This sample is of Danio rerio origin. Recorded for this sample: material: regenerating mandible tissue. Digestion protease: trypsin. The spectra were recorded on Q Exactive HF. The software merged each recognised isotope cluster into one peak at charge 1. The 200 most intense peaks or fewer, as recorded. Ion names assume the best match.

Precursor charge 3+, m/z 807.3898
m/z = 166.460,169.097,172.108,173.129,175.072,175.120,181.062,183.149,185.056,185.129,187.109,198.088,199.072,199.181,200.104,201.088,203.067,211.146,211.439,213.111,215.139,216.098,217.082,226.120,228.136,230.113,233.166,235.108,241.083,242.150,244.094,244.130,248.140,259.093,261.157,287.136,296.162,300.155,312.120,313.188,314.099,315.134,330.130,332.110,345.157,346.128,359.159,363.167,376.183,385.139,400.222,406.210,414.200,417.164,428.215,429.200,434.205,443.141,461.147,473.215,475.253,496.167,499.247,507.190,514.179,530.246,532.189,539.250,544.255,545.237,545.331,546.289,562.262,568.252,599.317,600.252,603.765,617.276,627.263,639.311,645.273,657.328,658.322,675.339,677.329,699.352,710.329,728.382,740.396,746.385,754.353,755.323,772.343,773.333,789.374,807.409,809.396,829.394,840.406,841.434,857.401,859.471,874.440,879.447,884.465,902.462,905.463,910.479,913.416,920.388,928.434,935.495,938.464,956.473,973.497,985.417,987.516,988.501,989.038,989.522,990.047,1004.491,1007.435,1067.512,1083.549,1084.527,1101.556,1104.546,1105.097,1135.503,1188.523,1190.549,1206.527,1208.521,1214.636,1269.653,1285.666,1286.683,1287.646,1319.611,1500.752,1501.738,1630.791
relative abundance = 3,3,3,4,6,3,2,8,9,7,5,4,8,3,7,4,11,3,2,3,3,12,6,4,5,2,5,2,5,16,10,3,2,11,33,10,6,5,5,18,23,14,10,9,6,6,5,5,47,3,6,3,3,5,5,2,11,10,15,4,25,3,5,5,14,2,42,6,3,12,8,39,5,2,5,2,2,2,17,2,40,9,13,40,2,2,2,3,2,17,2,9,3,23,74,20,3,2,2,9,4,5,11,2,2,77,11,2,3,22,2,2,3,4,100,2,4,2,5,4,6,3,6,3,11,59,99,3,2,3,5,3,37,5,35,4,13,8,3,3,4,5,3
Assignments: 172.11: int(QA-CO); 175.07: a2; 185.06: b2-H2O; 185.13: int(AL); 198.09: int(SQ-H2O); 199.07: int(SE-H2O); 200.10: int(QA); 201.09: int(EA); 203.07: b2; 216.10: int(SQ); 217.08: int(SE); 228.14: int(IN); 235.11: int(FS); 241.08: int(EE-H2O); 242.15: int(LQ); 244.09: int(NE); 244.13: y2-NH3; 259.09: int(EE); 261.16: y2; 287.14: int(SQA); 300.16: int(EAV); 312.12: int(EEA-H2O); 313.19: int(ALQ); 314.10: b3-H2O; 330.13: int(EEA); 332.11: b3; 345.16: int(QFS-H2O); 346.13: int(SEE); 359.16: y3-NH3; 363.17: int(QFS); 376.18: y3; 400.22: int(SQAI); 414.20: int(NEAV); 417.16: int(SEEA); 428.22: int(AINE); 434.21: int(FSQA); 443.14: b4-H2O; 461.15: b4; 475.25: y4; 514.18: b5-H2O; 532.19: b5; 546.29: y5; 599.32: y11-NH3^2+; 617.28: a6; 627.26: b6-H2O; 645.27: b6; 657.33: y6-H2O; 675.34: y6; 755.32: b7-H2O; 772.34: y7-NH3; 773.33: b7; 789.37: y7; 879.45: y16-H2O^2+; 902.46: y8; 956.47: y9-NH3; 973.50: y9; 1007.44: b9; 1083.55: y10-H2O; 1084.53: y10-NH3; 1101.56: y10; 1135.50: b10; 1188.52: b11-H2O; 1206.53: b11; 1214.64: y11; 1285.67: y12; 1319.61: b12; 1500.75: y14; 1630.79: y15-NH3
Proposed sequence: DSEEALQFSQAIQAINEAVDNK (99%)
Formula: C102H162N28O40
Monoisotopic mass: 2419.1503 Da
Precursor error: -1.1 ppm
Explained intensity: 77%
Bond coverage: 19 of 21
Source protein: Ras GTPase-activating-like protein IQGAP1 isoform X1 (iqgap1, A0AC58FXE0)
Organism: Danio rerio